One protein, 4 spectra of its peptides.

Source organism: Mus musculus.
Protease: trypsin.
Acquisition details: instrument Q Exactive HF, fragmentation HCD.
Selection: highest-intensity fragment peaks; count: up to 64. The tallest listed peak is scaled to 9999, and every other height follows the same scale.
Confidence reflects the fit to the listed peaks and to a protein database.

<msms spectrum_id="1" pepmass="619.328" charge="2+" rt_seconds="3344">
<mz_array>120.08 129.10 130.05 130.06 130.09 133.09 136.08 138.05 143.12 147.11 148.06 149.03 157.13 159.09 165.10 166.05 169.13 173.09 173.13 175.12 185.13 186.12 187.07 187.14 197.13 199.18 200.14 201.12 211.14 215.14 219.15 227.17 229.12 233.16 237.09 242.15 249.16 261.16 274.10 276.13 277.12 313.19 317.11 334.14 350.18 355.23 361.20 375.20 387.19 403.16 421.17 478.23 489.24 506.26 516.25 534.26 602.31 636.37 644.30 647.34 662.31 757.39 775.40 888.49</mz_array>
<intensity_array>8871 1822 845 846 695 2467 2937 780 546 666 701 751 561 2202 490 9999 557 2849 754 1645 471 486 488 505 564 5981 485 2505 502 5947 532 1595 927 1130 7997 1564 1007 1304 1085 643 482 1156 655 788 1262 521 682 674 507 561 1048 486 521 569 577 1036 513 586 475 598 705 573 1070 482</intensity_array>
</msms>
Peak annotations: 166.05 y1 +M(ox); 237.09 y2 +A; 350.18 y3 +L; 478.23 y5 +GA; 227.17 b2 +LI; 647.34 b6; 888.49 b9 +IGA; 173.09 y2-64; 199.18 a2; 242.15 int. IGA; 274.10 int. SGE; 313.19 int. GALA; 334.14 int. GEF; 355.23 int. IGAL; 387.19 int. ISGE; 421.17 int. SGEF; 120.08 immonium F
Putative IDs:
- LISGEFIGALAM(ox) [high]

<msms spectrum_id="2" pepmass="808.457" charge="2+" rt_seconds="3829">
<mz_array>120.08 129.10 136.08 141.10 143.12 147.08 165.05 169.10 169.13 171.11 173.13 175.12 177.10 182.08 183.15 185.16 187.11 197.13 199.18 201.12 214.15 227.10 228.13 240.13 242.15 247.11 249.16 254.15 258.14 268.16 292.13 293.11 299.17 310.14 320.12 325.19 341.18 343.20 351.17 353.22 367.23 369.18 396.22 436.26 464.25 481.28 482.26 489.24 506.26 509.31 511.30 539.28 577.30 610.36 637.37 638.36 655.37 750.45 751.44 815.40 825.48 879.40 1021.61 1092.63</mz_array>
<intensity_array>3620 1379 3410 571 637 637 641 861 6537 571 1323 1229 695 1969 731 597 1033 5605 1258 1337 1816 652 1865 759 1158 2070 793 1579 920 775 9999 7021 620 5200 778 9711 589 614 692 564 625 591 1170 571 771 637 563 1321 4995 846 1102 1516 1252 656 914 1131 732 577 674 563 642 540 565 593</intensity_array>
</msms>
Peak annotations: 182.08 y1 +Y; 310.14 y2 +Q; 506.26 y4 +PV; 577.30 y5 +A; 242.15 b2 +QL; 299.17 b3 +G; 655.37 b7; 825.48 b9 +LG; 292.13 y2-18; 293.11 y2-17; 489.24 y4-17; 369.18 b4-17; 481.28 b5-18; 482.26 b5-17; 539.28 b6-17; 637.37 b7-18; 638.36 b7-17; 750.45 b8-18; 751.44 b8-17; 1021.61 b11-18; 1092.63 b12-18; 214.15 a2; 240.13 int. LGS-18; 258.14 int. LGS; 268.16 int. APV; 325.19 int. PVQ; 343.20 int. GITA; 396.22 int. APVQ; 136.08 immonium Y
Putative IDs:
- QLGSLGVLGITAPVQY [high]

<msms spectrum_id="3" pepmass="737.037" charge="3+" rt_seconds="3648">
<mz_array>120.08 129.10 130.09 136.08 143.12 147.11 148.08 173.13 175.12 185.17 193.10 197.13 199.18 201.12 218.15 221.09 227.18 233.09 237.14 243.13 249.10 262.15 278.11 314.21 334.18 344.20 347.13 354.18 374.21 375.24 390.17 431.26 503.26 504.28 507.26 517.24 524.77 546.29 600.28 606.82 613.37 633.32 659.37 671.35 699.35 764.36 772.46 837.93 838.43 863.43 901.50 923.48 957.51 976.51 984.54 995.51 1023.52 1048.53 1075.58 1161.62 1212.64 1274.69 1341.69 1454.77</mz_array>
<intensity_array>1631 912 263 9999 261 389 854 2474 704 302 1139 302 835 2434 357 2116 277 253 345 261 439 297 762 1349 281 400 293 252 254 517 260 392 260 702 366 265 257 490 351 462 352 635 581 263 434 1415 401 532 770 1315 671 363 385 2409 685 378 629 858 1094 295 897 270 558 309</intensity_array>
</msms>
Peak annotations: 175.12 y1 +R; 262.15 y2 +S; 375.24 y3 +I; 504.28 y4 +E; 633.32 y5 +E; 764.36 y6 +M; 863.43 y7 +V; 976.51 y8 +L; 1075.58 y9 +V; 1212.64 y10 +H; 606.82 y10(2+); 1341.69 y11 +E; 671.35 y11(2+); 1454.77 y12 +L; 837.93 y14(2+) +GY; 1023.52 y19(2+); 221.09 b2 +YG; 278.11 b3 +G; 347.13 b4-18; 517.24 b6-18; 193.10 a2; 173.13 int. IS-28; 201.12 int. IS; 237.14 int. HV; 243.13 int. LE; 334.18 int. LGY; 136.08 immonium Y; 838.43 y14(2+) iso1
Putative IDs:
- YGGSGLGYLEHVLVMEEISR [high]

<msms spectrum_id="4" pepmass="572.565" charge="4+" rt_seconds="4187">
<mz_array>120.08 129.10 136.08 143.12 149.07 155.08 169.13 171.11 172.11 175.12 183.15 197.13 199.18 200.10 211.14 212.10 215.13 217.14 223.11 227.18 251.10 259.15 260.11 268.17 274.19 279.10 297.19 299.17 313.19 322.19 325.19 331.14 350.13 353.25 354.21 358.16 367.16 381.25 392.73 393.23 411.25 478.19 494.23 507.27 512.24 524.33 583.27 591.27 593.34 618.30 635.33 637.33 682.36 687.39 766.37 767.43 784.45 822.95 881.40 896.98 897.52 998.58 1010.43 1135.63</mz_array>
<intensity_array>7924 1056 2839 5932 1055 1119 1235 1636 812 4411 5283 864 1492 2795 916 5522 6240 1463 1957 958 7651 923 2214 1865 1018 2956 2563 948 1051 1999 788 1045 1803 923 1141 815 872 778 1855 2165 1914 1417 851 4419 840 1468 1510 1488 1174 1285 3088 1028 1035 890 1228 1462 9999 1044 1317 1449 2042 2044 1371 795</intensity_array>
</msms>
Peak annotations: 175.12 y1 +R; 274.19 y2 +V; 411.25 y3 +H; 524.33 y4 +L; 687.39 y5 +Y; 784.45 y6 +P; 392.73 y6(2+); 897.52 y7 +I; 998.58 y8 +T; 1135.63 y9 +H; 767.43 y13(2+); 896.98 y15(2+) +MQ; 212.10 b3 +GGP; 325.19 b4 +L; 822.95 y14-17(2+); 297.19 a4; 268.17 int. GPL; 299.17 int. QAV; 331.14 int. MQA; 381.25 int. PLGI; 136.08 immonium Y
Putative IDs:
- GGPLGIMQAVLDHTIPYLHVR [high]

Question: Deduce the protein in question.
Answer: Isovaleryl-CoA dehydrogenase, mitochondrial (Ivd, Q9JHI5).

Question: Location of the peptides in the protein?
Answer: QLGSLGVLGITAPVQY (84-99), YGGSGLGYLEHVLVMEEISR (99-118), LISGEFIGALAM (154-165), GGPLGIMQAVLDHTIPYLHVR (290-310).

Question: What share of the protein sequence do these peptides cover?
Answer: covered=68; length=424 residues; coverage=16%